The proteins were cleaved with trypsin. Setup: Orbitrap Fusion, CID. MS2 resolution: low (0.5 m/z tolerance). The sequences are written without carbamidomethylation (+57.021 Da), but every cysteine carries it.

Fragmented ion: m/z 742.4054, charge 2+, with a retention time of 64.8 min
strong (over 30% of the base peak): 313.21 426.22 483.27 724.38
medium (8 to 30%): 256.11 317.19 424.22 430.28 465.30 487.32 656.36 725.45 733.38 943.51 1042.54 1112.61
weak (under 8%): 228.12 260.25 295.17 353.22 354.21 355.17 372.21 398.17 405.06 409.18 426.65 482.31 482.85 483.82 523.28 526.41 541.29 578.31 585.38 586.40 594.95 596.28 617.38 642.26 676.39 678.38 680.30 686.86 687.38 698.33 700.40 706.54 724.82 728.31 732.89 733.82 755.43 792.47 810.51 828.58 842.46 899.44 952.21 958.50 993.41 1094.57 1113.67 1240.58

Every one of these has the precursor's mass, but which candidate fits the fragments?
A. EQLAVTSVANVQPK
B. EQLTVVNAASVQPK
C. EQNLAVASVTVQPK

A.

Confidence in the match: 99%
Peak annotations:
mz,ion
372.21,y3
585.38,y5
656.36,y6
755.43,y7
842.46,y8
943.51,y9
1042.54,y10
541.29,b5
642.26,b6
828.58,b8
899.44,b9
1112.61,b11
1240.58,b12
353.22,b3-H2O
424.22,b4-H2O
523.28,b5-H2O
810.51,b8-H2O
1094.57,b11-H2O
733.38,prec-H2O 2+